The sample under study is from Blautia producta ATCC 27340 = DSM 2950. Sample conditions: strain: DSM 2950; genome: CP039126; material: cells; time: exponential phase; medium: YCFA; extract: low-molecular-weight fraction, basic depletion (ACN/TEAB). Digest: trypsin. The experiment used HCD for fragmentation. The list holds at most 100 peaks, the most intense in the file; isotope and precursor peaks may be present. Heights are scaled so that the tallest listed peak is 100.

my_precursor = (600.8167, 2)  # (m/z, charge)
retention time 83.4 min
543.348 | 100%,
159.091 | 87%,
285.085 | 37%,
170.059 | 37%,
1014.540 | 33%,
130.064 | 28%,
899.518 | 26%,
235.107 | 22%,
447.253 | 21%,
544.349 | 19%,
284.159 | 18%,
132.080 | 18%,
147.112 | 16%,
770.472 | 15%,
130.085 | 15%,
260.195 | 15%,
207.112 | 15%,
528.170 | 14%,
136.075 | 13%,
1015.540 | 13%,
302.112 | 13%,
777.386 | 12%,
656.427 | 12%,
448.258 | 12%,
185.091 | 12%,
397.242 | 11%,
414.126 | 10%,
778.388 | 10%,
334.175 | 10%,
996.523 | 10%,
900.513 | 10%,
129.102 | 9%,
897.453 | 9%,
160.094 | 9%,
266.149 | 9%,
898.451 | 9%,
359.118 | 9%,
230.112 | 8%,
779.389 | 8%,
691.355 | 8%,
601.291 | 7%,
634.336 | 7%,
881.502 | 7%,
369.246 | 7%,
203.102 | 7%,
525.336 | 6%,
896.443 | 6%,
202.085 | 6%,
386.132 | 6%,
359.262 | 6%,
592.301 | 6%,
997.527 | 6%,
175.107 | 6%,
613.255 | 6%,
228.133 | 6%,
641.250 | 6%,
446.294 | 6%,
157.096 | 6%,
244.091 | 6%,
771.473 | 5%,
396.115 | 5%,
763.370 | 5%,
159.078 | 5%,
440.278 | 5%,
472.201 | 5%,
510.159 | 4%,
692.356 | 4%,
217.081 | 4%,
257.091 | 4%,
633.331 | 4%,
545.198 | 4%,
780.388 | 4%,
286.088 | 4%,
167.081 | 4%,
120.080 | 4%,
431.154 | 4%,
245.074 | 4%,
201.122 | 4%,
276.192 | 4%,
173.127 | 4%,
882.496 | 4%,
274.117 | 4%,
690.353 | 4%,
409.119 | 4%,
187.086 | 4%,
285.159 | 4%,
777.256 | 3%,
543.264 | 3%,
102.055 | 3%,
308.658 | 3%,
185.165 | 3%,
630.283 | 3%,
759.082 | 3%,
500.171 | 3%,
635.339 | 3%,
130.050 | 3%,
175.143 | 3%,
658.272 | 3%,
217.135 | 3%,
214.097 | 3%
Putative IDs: {"WDENIPSVLK": "confident"}
Modified residues: none
Calculated monoisotopic mass: 1199.6186 Da
Precursor error: +0.2 ppm
Cleavages seen: 9 of 9
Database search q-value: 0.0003
Protein match: XRE family transcriptional regulator (E5259_25770, A0A7G5N1G8)
Residues: 34-43
Species: Blautia producta
Residues the ladder does not order: none
Matched peaks:
ion	m/z
y1	147.112
y2	260.195
y3	359.262
y4	446.294
y5	543.348
y6	656.427
y7	770.472
y8	899.518
y9	1014.540
b2	302.112
b3	431.154
b4	545.198
b5	658.272
y1-H2O	129.102
y1-NH3	130.085
y5-H2O	525.336
y8-H2O	881.502
y9-H2O	996.523
b4-NH3	528.170
b5-NH3	641.250
a2	274.117
a5	630.283
precursor-NH3²⁺	592.301
internal PS-CO	157.096
internal PS-H2O	167.081
internal PS	185.091
internal DE-CO	217.081
internal NI	228.133
internal EN	244.091
internal DE	245.074
internal PSV-H2O	266.149
internal PSV	284.159
internal DEN	359.118
internal IPSV	397.242
internal DENI	472.201
imm(E)	102.055
imm(W)	159.091
imm(W) 13C	160.094
y5 13C	544.349
y7 13C	771.473
y8 13C	900.513
y9-H2O 13C	997.527
y9 13C	1015.540